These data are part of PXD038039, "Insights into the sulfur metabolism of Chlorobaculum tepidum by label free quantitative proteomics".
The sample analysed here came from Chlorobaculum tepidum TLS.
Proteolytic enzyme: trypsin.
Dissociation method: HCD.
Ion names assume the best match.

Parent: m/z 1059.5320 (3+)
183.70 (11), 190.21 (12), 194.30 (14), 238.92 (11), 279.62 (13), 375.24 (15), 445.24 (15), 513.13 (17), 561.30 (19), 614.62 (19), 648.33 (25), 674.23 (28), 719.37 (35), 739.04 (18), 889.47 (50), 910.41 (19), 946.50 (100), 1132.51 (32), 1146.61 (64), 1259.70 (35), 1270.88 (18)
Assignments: 375.24 y3 +SLR; 561.30 y5 +GE; 648.33 y6 +S; 719.37 y7 +A; 889.47 y9 +GI; 445.24 y9^2; 946.50 y10 +G; 1146.61 y12 +SL; 1259.70 y13 +I; 1132.51 b10; 674.23 b6-H2O
Sequences that fit:
#1 EPM(+15.99)GNM(+15.99)IVDIGGGTTEIAVISLGGIASGESLR: 0.90
Mods: oxidation on M3 and oxidation on M6
Precursor error: +0.0 ppm
Matched intensity: 73%
Bonds covered: 9 of 31
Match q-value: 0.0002
Stretches of unproven order: E1-I10, G11-V19, S21-L22, G24-I25, G28-E29, S30-R32